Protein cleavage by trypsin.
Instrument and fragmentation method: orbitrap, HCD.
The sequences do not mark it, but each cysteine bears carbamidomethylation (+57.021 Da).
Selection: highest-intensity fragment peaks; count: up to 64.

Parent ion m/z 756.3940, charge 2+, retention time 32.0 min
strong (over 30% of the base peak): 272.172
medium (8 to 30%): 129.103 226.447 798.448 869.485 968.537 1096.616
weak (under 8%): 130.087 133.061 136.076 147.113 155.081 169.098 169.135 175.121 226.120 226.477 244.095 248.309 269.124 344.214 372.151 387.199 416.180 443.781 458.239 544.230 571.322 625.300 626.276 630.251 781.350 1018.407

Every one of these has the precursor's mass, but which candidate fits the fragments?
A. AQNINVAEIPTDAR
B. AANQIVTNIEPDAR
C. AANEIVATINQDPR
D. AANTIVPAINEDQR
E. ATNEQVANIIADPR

Answer: E (ATNEQVANIIADPR).

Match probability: 0.99
Labelled peaks:
b2-H2O+ 155.081
y1+ 175.121
NE internal 244.095
b3-H2O+ 269.124
y2+ 272.172
NEQ internal 372.151
y3+ 387.199
b4+ 416.180
y4+ 458.239
b5+ 544.230
y5+ 571.322
b6-H2O+ 625.300
b6-NH3+ 626.276
y7+ 798.448
y8+ 869.485
y9+ 968.537
y10+ 1096.616